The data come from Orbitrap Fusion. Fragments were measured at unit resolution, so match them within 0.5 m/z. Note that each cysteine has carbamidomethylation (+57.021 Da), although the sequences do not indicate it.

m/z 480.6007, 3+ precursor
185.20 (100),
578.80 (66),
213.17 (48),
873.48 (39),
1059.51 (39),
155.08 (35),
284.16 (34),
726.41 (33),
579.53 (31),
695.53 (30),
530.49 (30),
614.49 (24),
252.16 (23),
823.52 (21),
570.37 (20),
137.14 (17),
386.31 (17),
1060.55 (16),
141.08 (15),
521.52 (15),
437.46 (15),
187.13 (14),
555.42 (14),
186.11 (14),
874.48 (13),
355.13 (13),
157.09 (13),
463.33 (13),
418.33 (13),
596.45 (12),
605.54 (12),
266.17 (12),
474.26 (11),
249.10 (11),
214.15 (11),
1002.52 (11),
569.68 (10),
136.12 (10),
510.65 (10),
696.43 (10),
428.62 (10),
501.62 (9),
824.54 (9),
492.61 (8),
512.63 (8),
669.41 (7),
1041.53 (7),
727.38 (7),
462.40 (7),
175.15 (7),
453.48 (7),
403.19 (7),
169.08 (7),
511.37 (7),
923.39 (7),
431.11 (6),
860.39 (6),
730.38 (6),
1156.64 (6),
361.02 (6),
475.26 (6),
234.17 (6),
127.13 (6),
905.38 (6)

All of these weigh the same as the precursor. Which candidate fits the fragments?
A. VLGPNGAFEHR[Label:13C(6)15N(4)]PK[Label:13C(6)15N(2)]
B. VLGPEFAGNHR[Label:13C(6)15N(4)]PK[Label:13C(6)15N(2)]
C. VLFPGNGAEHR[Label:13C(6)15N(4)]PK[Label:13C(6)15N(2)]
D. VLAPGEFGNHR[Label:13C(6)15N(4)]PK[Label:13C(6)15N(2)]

VLAPGEFGNHR[Label:13C(6)15N(4)]PK[Label:13C(6)15N(2)], labeled D. The counts of b and y ions that match are 7 for A, 9 for B, 9 for C and 18 for D.

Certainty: firm, 99%
Identified fragments: y1 at 155.08 | y2 at 252.16 | y3 at 418.33 | y4 at 555.42 | y5 at 669.41 | y6 at 726.41 | y7 at 873.48 | y7++ at 437.46 | y8 at 1002.52 | y8++ at 501.62 | y9 at 1059.51 | y9++ at 530.49 | y10 at 1156.64 | y10++ at 578.80 | y11++ at 614.49 | b2 at 213.17 | y1-H2O at 137.14 | y2-H2O at 234.17 | y9-H2O at 1041.53 | y11-H2O++ at 605.54 | b3-H2O at 266.17 | a2 at 185.20 | b3 or b6++ at 284.16 | b8++ or y10+++ at 386.31 | y6 13C at 727.38 | y7 13C at 874.48 | y9 13C at 1060.55